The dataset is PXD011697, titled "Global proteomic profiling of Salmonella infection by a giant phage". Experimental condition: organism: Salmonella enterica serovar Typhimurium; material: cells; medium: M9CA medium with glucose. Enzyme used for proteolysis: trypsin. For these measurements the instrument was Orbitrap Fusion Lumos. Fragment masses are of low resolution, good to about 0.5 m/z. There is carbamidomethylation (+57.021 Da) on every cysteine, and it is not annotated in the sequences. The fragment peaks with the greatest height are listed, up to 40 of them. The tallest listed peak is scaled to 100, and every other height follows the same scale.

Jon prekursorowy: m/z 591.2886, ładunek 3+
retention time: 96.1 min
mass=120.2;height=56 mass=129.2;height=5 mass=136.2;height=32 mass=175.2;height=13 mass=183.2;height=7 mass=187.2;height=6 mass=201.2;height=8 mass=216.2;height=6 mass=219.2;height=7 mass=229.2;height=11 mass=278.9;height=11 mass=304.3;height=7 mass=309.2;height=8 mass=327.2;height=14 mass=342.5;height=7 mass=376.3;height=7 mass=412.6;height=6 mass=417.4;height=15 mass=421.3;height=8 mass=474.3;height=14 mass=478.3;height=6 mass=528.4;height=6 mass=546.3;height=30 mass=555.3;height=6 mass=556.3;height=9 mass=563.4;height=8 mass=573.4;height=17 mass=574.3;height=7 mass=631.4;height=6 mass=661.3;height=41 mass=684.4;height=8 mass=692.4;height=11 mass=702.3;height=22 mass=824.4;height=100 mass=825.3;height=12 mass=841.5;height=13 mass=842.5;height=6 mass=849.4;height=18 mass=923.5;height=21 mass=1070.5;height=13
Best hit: LDFPTQFVYDELER
Chance of being right: 99%
Other contenders: none
Formula: C82H118N18O26; Calculated monoisotopic mass: 1770.8465 Da; Residues the ladder does not order: L1-D2, P4-T5
Peak labels:
y6: 824.4
F immonium: 120.2
y5: 661.3
Y immonium: 136.2
y4: 546.3
b6: 702.3
y7: 923.5
b7: 849.4
y3: 417.4
y1: 175.2
y8: 1070.5
y6 isotope: 825.3
b2: 229.2
b5-H2O or b9++: 556.3
a2: 201.2
b6-H2O: 684.4
b5: 574.3
b3: 376.3
y2: 304.3
y4-H2O: 528.4